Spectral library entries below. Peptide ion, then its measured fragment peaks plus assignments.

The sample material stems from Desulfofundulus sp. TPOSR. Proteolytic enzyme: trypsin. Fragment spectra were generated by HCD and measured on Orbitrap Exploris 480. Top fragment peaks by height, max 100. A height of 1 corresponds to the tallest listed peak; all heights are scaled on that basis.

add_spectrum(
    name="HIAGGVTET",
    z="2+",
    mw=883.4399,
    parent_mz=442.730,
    peaks=[(102.056,0.932,"y1-H2O"),(107.547,0.027),(110.072,0.388,"imm(H)"),(110.080,0.026),(112.088,0.032),(120.066,0.977,"y1"),(129.103,0.132),(130.051,0.114),(130.088,0.044),(133.061,0.318),(138.068,0.038),(143.120,0.105),(147.115,0.051),(159.077,0.029),(170.048,0.033),(171.116,0.039),(175.120,0.142),(178.136,0.053),(185.094,0.089),(187.072,0.144),(200.103,0.033),(200.142,0.058),(203.105,0.111),(204.099,0.140),(213.088,0.541),(213.111,0.041),(215.142,0.032),(223.157,0.730,"a2"),(223.183,0.029),(231.099,1.000,"y2-H2O"),(231.330,0.031),(240.138,0.043),(249.111,0.081,"y2"),(251.152,0.739,"b2"),(251.183,0.031),(254.159,0.033),(257.164,0.066),(271.096,0.030),(278.175,0.045),(285.159,0.035,"int. AGGV"),(292.170,0.048),(304.179,0.131,"b3-H2O"),(305.197,0.030),(309.674,0.315,"b7-H2O^2+"),(314.137,0.066),(318.682,0.077,"b7^2+"),(322.190,0.153,"b3"),(327.709,0.052),(332.147,0.298,"y3-H2O"),(333.154,0.032),(340.195,0.038),(343.213,0.056),(358.228,0.057),(360.195,0.064),(368.198,0.045),(379.212,0.059,"b4"),(414.253,0.082),(422.222,0.113),(424.720,0.045),(425.259,0.032),(433.722,0.218,"precursor-H2O^2+"),(436.232,0.684,"b5"),(436.300,0.049),(452.231,0.027),(507.307,0.404,"a6"),(515.253,0.044),(517.296,0.052,"b6-H2O"),(523.269,0.042),(535.302,0.797,"b6"),(535.401,0.051),(555.334,0.043),(583.335,0.222),(592.329,0.099),(598.285,0.034),(600.335,0.033),(608.364,0.073),(609.359,0.029),(616.301,0.099,"y7-H2O"),(618.340,0.761,"b7-H2O"),(636.352,0.389,"b7"),(639.300,0.039),(640.307,0.064),(641.308,0.077),(652.311,0.048),(654.408,0.164),(658.367,0.066),(682.407,0.362),(704.356,0.026),(715.454,0.045),(725.446,0.125),(737.404,0.078,"a8"),(747.387,0.097,"y8"),(753.445,0.243),(765.400,0.222,"b8"),(770.353,0.066)]
)
Probability: 0.99

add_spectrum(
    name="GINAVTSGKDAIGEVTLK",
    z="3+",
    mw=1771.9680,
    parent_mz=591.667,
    peaks=[(102.056,0.023,"imm(E)"),(120.082,0.065),(129.103,0.167,"y1-H2O"),(130.087,0.042,"y1-NH3"),(143.104,0.029),(143.119,1.000,"a2"),(143.133,0.029),(147.114,0.112,"y1"),(157.135,0.020),(158.093,0.113,"int. NA-CO"),(166.087,0.090),(171.114,0.246,"b2"),(173.130,0.025,"int. VT-CO"),(186.088,0.183,"int. NA"),(186.125,0.041,"int. GK"),(201.125,0.050,"int. VT"),(217.137,0.020),(231.099,0.031),(240.136,0.028),(241.084,0.046),(259.094,0.122),(260.199,0.088,"y2"),(267.145,0.021,"b3-H2O"),(268.132,0.027,"b3-NH3"),(273.158,0.020,"int. SGK"),(285.157,0.365,"b3"),(325.152,0.022),(328.201,0.059,"a4"),(341.183,0.020),(342.179,0.029),(354.168,0.028),(356.195,0.160,"b4"),(361.246,0.133,"y3"),(368.190,0.019),(369.178,0.035),(372.182,0.021),(374.208,0.019,"int. TSGK"),(386.208,0.024,"int. NAVT"),(410.243,0.060),(427.271,0.022,"a5"),(455.264,0.026,"b5"),(459.228,0.021),(460.311,0.071,"y4"),(476.263,0.019),(477.270,0.024),(482.263,0.029),(489.234,0.028),(529.263,0.025),(537.316,0.026,"y10^2+"),(547.269,0.055),(556.311,0.020,"b6"),(560.268,0.037),(565.831,0.062,"y11^2+"),(572.302,0.040),(578.334,0.019),(585.654,0.028),(585.999,0.030),(589.359,0.037,"y5"),(609.343,0.180,"y12^2+"),(617.309,0.021),(618.344,0.022),(628.333,0.020),(637.852,0.026),(646.382,0.423,"y6"),(650.863,0.038,"y13-H2O^2+"),(651.362,0.041,"y13-H2O^2+ iso1"),(659.344,0.019),(659.868,0.529,"y13^2+"),(673.357,0.034),(700.396,0.045,"y14-H2O^2+"),(709.402,0.342,"y14^2+"),(714.363,0.024),(744.922,0.239,"y15^2+"),(749.913,0.032),(759.466,0.126,"y7"),(770.408,0.018),(773.393,0.022),(784.919,0.021),(792.941,0.027,"y16-H2O^2+"),(793.432,0.112,"y16-NH3^2+"),(801.943,0.426,"y16^2+"),(807.426,0.019),(811.413,0.187),(830.502,0.082,"y8"),(844.431,0.034),(859.427,0.025),(900.432,0.044),(918.435,0.023),(924.498,0.020),(943.477,0.023),(945.529,0.171,"y9"),(958.488,0.042),(999.491,0.028),(1014.525,0.092,"b11"),(1059.542,0.018),(1073.620,0.020,"y10"),(1130.638,0.071,"y11"),(1217.684,0.078,"y12"),(1318.715,0.088),(1319.733,0.088)]
)
Probability: 0.99

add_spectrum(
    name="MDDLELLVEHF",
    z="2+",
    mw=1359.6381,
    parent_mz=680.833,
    peaks=[(104.054,1.000,"imm(M)"),(116.431,0.248),(136.448,0.269),(169.412,0.239),(187.207,0.226),(192.188,0.203),(207.305,0.245),(218.136,0.202),(303.148,0.407,"y2"),(348.475,0.240),(362.105,0.837,"b3"),(454.351,0.239),(479.249,0.240),(531.264,0.292,"y4"),(644.348,0.236,"y5"),(757.426,0.458,"y6")]
)
Probability: 0.99

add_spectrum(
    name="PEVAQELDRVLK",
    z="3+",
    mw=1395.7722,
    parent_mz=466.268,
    peaks=[(101.072,0.132,"imm(Q)"),(102.056,0.249,"imm(E)"),(129.102,0.574,"y1-H2O"),(130.087,0.508,"y1-NH3"),(147.113,0.616,"y1"),(171.149,0.098),(197.131,0.097),(199.108,0.755,"a2"),(200.105,0.137,"int. AQ"),(201.125,0.183,"int. EV-CO"),(217.138,0.288),(227.104,1.000,"b2"),(229.118,0.126,"int. EV"),(260.199,0.194,"y2"),(317.228,0.090),(326.174,0.324,"b3"),(397.215,0.170,"b4"),(414.237,0.119),(415.432,0.094),(460.258,0.111,"precursor-H2O^3+"),(460.591,0.132,"precursor-NH3^3+"),(484.298,0.099),(491.787,0.151,"y8-H2O^2+"),(492.287,0.357,"y8-NH3^2+"),(500.796,0.242,"y8^2+"),(515.373,0.147,"y4"),(518.792,0.111),(519.764,0.452,"b9^2+"),(525.266,0.126,"b5"),(536.317,0.623,"y9^2+"),(555.307,0.108),(569.306,0.197,"b10^2+"),(585.850,0.633,"y10^2+"),(597.391,0.129),(630.397,0.387,"y5"),(641.363,0.159,"y11-H2O^2+"),(650.374,0.679,"y11^2+"),(732.416,0.120),(743.477,0.418,"y6"),(812.435,0.178),(872.517,0.465,"y7"),(911.513,0.108),(983.558,0.124,"y8-NH3"),(1000.588,0.141,"y8"),(1071.625,0.272,"y9"),(1072.655,0.127),(1153.606,0.134)]
)
Probability: 0.99

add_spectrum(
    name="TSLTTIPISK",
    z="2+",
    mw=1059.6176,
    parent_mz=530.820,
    peaks=[(102.056,0.066),(110.072,0.047),(116.072,0.043),(120.081,0.426),(129.103,0.298,"y1-H2O"),(130.066,0.079),(136.077,0.084),(143.082,0.044),(147.114,0.070,"y1"),(151.792,0.026),(152.841,0.034),(157.098,0.027),(157.134,0.033),(161.093,0.236,"a2"),(166.088,0.113),(171.077,0.029,"b2-H2O"),(173.129,0.086),(175.088,0.092),(175.121,0.099),(187.145,0.077),(189.088,0.205,"b2"),(197.131,0.035),(201.125,0.042),(212.104,0.080),(215.141,0.235),(217.099,0.114),(229.101,0.045),(234.124,0.668),(234.146,0.077,"y2"),(243.136,0.126),(262.120,0.068),(270.187,0.029),(272.171,0.030),(277.120,0.052),(277.588,0.028),(280.168,0.044,"int. PIS-H2O"),(283.142,0.089),(284.163,0.144,"b3-H2O"),(298.178,0.094,"int. PIS"),(304.164,0.044),(312.677,0.034),(351.210,0.049),(357.198,0.077),(369.208,0.037),(385.207,0.059,"b4-H2O"),(396.226,0.051),(399.728,0.260),(403.231,0.155),(444.284,0.628,"y4"),(450.240,0.033),(471.289,0.040,"y9-H2O^2+"),(472.231,0.052),(473.265,0.055),(486.263,0.033,"b5-H2O"),(495.238,0.049),(501.258,0.036),(505.761,0.039),(513.254,0.115),(516.319,0.093),(521.810,0.042,"precursor-H2O^2+"),(527.306,0.049),(557.373,0.084,"y5"),(587.353,0.163),(635.296,0.032),(658.420,0.205,"y6"),(666.329,0.041),(684.395,0.054),(688.415,0.035),(701.401,0.252),(723.419,0.033),(759.465,0.483,"y7"),(781.432,0.058),(798.451,1.000),(817.451,0.106),(827.461,0.039),(830.434,0.036),(872.550,0.181,"y8"),(877.424,0.053),(946.493,0.057),(948.451,0.041),(955.500,0.070),(956.519,0.056),(959.586,0.032,"y9"),(1021.896,0.036)]
)
Probability: 0.99